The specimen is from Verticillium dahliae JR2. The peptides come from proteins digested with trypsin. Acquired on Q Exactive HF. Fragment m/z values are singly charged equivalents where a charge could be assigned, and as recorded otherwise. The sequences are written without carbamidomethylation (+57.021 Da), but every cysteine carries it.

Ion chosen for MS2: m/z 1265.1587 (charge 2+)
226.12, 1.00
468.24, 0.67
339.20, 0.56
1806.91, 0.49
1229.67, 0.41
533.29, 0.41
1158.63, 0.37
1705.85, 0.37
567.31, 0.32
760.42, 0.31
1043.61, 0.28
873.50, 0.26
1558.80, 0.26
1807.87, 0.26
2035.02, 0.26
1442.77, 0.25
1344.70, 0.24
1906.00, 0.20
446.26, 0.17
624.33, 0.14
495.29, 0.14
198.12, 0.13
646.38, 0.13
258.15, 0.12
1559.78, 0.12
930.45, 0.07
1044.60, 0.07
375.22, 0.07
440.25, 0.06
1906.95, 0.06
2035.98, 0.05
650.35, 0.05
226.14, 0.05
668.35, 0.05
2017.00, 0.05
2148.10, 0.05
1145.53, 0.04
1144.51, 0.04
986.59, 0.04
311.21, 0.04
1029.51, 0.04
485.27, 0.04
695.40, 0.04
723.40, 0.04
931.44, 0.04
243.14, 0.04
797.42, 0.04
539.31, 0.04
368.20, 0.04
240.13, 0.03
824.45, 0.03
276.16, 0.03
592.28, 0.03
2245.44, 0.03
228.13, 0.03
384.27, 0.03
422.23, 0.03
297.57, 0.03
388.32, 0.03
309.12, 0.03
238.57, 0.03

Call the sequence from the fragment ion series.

The neutral mass of the precursor (m/z 1265.1587, 2+) is 2528.303 Da.

With water plus a proton (19.018) as the starting point, the y ladder from the C-terminus reads:
y2 276.16: +257.14 = a gap, perhaps E + K, or R + T
y3 375.22: +99.06 = V
y4 446.26: +71.04 = A
y5 533.29: +87.03 = S
y6 646.38: +113.09 = L/I
y7 760.42: +114.04 = N
y8 873.50: +113.08 = L/I
y9 986.59: +113.09 = L/I
y10 1043.61: +57.02 = G
y11 1158.63: +115.02 = maybe D
y12 1229.67: +71.04 = A
y13 1344.70: +115.03 = D
y15 1558.80: +214.10 = a gap, perhaps D + V
y16 1705.85: +147.05 = F
y17 1806.91: +101.06 = T
y19 2035.02: +228.11 = a gap, perhaps D + L/I, or E + V, or M + P
y20 2148.10: +113.08 = L/I
Step from the final y ion to the whole peptide (MH+): 381.21 = an unresolved gap

Series: b; read from: N-terminus; start: a proton (1.007):
b? 495.29: +494.28 = an unresolved gap
b? 624.33: +129.04 = E
b? 723.40: +99.07 = V
b? 824.45: +101.05 = T

Result: [381.21 Da]LEVTF[214.10 Da]DA[115.02 Da]GLLNLSAV[257.14 Da], incomplete where a mass is shown. I and L are not distinguished.

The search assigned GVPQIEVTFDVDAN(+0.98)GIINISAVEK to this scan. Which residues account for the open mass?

- GVPQ: calculated 381.201, observed 381.21
- DV: calculated 214.095, observed 214.10
- N(+0.98): calculated 115.027, observed 115.02
- EK: calculated 257.138, observed 257.14
Calculated mass 2528.301 Da; observed 2528.303 Da.

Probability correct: 98%
What each peak is:
ion	m/z
internal PQ	226.12
internal PQIE	468.24
internal PQI	339.20
y17	1806.91
y12	1229.67
y5	533.29
y11	1158.63
y16	1705.85
internal PQIEV	567.31
y7	760.42
y10	1043.61
y8	873.50
y15	1558.80
y19	2035.02
y13	1344.70
y18	1906.00
y4	446.26
b6	624.33
b5	495.29
internal PQ-CO	198.12
y6	646.38
y2-H2O	258.15
y3	375.22
y19-H2O	2017.00
y20	2148.10
y9	986.59
a7	695.40
b7	723.40
b8	824.45
y2	276.16
internal IN	228.13